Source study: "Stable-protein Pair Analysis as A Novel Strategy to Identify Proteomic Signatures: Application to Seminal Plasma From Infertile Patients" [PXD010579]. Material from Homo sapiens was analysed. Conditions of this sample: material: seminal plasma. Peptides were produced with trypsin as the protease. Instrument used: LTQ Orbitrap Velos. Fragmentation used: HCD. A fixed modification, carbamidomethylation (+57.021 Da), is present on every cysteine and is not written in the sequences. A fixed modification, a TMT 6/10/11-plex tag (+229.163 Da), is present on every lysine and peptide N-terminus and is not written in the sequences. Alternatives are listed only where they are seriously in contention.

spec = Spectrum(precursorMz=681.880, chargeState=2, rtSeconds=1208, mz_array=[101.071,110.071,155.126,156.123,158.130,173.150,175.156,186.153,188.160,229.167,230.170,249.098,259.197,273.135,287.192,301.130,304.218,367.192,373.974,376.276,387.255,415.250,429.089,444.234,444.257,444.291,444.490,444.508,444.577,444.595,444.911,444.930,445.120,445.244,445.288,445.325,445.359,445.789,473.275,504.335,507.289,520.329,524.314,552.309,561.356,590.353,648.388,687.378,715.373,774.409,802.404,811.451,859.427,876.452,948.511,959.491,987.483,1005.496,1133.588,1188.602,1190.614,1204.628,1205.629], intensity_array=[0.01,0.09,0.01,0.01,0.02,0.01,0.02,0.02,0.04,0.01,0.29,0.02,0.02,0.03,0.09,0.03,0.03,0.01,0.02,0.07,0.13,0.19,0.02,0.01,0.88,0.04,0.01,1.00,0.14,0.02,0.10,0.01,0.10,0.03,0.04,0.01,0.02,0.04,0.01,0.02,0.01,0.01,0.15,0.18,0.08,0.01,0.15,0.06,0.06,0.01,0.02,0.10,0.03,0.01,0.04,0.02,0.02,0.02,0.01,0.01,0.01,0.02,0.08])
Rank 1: GQHYSGQK (0.99)
Molecular formula: C54[13C]8H97N15[15N]2O17; Monoisotopic mass: 1361.7457 Da; Explained intensity: 38%; Bonds covered: 7 of 7; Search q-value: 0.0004; From protein: Semenogelin-1 (SEMG1, P04279); Protein's organism: Homo sapiens; Observed mass: 1361.745 Da; Stretches of unproven order: none
Assignments:
376.28,y1
504.34,y2
561.36,y3
648.39,y4
811.45,y5
948.51,y6
287.19,b1
415.25,b2
552.31,b3
715.37,b4
802.40,b5
859.43,b6
987.48,b7
259.20,a1
387.26,a2
524.31,a3
687.38,a4
774.41,a5
959.49,a7
101.07,imm Q
110.07,imm H
230.17,cleaved tag